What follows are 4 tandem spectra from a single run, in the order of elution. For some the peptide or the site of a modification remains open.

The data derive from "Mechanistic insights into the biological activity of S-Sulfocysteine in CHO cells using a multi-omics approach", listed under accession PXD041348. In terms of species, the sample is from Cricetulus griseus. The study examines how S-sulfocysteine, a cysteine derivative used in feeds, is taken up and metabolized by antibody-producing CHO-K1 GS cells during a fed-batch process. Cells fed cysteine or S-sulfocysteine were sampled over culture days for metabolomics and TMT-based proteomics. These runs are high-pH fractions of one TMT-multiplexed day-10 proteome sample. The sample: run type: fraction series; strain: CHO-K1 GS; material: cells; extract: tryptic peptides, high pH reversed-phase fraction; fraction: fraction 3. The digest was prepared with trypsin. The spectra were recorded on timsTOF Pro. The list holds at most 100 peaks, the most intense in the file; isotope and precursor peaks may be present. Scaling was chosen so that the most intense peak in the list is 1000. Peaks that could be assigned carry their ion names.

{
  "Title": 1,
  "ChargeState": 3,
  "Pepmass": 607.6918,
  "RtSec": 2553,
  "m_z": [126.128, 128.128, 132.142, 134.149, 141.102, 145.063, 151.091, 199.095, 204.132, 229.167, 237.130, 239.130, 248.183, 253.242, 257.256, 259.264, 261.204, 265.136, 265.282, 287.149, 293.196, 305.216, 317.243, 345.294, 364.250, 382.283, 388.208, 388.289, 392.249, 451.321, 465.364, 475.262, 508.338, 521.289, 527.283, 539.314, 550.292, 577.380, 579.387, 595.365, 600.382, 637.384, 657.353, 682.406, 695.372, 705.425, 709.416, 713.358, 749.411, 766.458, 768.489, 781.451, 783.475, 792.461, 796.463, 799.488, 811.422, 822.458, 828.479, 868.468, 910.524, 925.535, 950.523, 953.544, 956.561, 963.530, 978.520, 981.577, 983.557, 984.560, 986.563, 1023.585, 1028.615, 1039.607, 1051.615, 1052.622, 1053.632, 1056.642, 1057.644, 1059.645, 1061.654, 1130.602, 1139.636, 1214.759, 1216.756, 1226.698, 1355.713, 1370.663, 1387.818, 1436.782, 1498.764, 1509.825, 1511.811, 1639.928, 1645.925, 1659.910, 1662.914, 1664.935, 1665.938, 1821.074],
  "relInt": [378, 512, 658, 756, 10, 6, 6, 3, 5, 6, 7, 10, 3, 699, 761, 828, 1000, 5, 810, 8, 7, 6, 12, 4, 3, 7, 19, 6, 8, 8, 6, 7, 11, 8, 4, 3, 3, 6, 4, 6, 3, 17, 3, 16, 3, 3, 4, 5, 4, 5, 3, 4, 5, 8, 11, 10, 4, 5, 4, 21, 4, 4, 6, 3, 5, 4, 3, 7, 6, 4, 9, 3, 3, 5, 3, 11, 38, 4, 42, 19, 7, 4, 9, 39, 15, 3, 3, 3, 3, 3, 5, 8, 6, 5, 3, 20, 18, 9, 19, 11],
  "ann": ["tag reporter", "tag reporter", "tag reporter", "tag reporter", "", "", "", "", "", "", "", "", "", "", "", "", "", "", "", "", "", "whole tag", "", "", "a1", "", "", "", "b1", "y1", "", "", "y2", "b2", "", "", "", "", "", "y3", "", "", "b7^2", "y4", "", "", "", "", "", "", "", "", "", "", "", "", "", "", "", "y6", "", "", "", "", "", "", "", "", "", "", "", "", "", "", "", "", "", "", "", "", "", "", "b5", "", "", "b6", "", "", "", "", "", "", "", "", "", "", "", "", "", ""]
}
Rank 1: (+304.21)-SEK(+304.21)GESSGK(+304.21)
Conf.: 0.70

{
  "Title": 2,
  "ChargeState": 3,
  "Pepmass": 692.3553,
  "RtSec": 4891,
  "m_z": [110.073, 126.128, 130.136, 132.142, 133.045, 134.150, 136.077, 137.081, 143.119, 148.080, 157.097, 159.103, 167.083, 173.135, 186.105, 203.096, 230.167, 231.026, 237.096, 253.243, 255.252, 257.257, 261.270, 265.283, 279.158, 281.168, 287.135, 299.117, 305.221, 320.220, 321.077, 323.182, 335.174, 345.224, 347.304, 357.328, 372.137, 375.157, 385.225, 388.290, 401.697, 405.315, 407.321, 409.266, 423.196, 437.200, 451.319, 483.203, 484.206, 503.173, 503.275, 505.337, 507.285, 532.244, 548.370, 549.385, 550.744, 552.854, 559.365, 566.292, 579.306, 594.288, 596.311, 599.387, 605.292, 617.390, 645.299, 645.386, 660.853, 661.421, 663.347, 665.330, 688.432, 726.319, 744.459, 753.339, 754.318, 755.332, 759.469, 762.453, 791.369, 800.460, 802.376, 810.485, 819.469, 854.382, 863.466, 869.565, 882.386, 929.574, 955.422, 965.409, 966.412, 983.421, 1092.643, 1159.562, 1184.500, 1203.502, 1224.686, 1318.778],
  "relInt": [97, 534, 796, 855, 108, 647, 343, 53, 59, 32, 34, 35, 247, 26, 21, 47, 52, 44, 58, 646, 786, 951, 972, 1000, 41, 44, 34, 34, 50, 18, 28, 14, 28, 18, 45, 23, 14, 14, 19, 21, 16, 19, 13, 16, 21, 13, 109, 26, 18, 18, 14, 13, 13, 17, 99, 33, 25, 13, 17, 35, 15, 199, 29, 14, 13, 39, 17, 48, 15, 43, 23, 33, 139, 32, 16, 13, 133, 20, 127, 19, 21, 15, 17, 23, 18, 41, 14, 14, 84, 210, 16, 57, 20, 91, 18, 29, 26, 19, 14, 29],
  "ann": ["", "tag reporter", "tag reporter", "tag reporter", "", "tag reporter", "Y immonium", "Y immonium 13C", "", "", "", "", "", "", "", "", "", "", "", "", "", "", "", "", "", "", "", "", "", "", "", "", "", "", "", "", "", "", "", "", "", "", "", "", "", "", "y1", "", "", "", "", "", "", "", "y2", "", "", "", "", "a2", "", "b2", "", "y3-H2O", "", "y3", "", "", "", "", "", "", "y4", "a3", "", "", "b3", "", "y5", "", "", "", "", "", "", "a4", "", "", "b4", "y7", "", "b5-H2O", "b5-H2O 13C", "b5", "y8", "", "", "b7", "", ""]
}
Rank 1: (+304.21)-C(+57.02)EC(+57.02)QTYGIAAS(-18.01)PK(+304.21)
Conf.: 0.90
Calculated monoisotopic mass: 2074.0473 Da | Mass error: -1.5 ppm | Protein's organism: Cricetulus griseus

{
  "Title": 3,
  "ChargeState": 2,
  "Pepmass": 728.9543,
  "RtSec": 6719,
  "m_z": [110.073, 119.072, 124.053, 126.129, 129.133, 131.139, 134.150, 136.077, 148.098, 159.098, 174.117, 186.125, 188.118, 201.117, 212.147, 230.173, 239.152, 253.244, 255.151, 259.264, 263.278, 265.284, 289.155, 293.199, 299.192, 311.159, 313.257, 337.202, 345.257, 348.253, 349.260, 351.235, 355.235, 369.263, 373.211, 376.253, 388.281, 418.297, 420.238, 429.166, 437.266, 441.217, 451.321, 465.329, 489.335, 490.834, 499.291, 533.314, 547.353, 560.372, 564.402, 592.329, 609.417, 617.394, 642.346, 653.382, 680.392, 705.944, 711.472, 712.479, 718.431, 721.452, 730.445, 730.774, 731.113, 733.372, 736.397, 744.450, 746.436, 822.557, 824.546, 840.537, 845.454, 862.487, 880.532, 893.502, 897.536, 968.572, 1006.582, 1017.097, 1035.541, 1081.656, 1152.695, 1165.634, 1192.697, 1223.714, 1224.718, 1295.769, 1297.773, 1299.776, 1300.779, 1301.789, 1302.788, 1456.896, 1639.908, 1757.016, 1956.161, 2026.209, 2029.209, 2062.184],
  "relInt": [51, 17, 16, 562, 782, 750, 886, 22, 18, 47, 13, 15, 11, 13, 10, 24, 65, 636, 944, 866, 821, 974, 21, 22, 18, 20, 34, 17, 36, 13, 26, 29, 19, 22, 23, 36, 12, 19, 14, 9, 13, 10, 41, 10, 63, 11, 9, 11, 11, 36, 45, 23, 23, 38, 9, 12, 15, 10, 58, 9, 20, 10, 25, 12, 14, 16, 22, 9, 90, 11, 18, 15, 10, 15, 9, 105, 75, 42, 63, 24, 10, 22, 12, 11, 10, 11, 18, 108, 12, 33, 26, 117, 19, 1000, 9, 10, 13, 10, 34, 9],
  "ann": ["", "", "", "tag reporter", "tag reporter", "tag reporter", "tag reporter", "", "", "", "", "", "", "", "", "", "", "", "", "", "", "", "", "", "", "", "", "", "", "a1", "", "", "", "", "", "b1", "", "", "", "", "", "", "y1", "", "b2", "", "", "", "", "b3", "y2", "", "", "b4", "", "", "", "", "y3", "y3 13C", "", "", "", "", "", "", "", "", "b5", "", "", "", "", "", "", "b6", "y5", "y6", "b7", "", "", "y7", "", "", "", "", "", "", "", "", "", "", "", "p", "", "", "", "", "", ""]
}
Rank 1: (+304.21)-ALAGEFIK(+304.21)
Conf.: 0.85
Calculated monoisotopic mass: 1455.8946 Da | Mass error: -0.4 ppm | Protein's organism: Cricetulus griseus | Specificity: one end was not made by the enzyme

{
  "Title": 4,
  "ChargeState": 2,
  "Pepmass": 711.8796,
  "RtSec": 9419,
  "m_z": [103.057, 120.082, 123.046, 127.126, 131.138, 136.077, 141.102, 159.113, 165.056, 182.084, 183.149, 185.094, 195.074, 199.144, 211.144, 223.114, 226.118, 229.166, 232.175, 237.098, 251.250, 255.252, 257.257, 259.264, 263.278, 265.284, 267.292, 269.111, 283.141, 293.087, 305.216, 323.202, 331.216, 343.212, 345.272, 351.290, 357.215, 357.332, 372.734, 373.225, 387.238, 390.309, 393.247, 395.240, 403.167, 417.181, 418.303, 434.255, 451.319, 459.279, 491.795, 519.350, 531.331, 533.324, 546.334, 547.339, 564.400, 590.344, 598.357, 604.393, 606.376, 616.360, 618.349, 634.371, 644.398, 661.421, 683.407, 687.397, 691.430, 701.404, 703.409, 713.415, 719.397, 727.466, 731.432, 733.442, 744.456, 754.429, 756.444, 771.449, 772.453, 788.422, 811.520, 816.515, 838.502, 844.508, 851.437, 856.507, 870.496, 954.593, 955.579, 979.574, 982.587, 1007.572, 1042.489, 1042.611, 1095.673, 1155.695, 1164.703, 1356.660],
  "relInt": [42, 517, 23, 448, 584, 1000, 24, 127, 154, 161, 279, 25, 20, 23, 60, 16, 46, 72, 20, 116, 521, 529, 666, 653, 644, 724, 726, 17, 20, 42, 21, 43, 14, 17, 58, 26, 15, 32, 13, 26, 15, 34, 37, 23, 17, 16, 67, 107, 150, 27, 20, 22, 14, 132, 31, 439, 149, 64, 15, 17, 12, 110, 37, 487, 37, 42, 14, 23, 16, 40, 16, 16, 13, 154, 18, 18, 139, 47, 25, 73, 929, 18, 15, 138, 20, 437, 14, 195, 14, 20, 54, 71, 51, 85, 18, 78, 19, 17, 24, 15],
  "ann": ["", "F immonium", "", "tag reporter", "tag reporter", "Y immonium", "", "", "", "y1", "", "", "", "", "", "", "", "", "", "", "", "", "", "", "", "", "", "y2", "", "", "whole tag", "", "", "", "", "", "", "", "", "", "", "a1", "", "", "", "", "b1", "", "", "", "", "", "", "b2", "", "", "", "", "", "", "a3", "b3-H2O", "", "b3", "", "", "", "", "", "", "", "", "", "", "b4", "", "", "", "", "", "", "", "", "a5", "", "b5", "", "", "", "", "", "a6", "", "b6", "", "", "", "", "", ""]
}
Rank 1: (+304.21)-LDTPLYFSY
Conf.: 0.99
Calculated monoisotopic mass: 1421.7403 Da | Mass error: +3.0 ppm | Specificity: one end was not made by the enzyme